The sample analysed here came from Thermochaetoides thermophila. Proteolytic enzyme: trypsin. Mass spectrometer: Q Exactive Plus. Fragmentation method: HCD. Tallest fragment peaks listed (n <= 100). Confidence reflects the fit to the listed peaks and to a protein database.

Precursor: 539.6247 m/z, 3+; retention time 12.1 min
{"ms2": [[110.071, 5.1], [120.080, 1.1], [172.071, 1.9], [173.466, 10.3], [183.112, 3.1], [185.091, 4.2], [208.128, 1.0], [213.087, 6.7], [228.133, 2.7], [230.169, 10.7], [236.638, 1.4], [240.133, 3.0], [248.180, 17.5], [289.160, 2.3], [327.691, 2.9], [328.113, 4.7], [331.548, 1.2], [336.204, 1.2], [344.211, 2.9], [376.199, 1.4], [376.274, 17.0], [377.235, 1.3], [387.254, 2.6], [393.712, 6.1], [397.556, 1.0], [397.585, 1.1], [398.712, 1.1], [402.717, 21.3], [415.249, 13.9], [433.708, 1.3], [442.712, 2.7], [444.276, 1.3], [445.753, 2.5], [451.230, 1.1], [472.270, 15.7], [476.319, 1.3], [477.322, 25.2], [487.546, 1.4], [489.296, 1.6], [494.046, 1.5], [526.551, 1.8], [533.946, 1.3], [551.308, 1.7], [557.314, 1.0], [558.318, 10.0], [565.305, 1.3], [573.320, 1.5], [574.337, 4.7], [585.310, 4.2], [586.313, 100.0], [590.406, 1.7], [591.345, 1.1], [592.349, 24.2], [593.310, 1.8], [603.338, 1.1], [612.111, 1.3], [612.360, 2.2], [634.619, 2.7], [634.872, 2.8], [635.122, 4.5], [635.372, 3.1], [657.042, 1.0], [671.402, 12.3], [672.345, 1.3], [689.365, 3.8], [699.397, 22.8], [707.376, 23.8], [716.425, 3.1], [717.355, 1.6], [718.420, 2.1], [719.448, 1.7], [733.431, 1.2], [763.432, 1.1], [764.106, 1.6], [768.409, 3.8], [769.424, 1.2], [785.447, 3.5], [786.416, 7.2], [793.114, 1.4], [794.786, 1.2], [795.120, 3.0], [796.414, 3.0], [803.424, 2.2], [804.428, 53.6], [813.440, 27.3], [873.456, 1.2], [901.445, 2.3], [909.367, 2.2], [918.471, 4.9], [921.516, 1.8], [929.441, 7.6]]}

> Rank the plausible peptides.
(+229.16)-GGAGNINPDDTK(+229.16)
Posterior probability: 0.99

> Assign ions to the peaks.
586.313 [b5], 804.428 [y5], 813.440 [b7], 477.322 [y2], 592.349 [y3], 707.376 [y4], 699.397 [b6], 402.717 [y5 2+], 376.274 [y1], 472.270 [b4], 415.249 [b3], 671.402 [a6], 230.169 [intact tag], 558.318 [a5], 786.416 [y5-H2O], 213.087 [PD internal], 393.712 [y5-H2O 2+], 918.471 [y6], 328.113 [PDD internal], 574.337 [y3-H2O], 185.091 [PD-CO internal], 689.365 [y4-H2O], 785.447 [a7], 796.414 [b7-NH3], 344.211 [b2], 228.133 [NI internal], 387.254 [a3], 901.445 [y6-NH3], 172.071 [GN internal], 444.276 [a4], 533.946 [precursor-NH3 3+], 451.230 [y6-NH3 2+]

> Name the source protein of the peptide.
Uncharacterized protein (CTHT_0057380, G0SCI7, Chaetomium thermophilum), residues 11 to 22.

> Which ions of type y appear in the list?
y1, y2, y3, y4, y5 and y6.

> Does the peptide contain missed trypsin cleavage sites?
No missed cleavages.

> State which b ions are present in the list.
b2, b3, b4, b5, b6 and b7.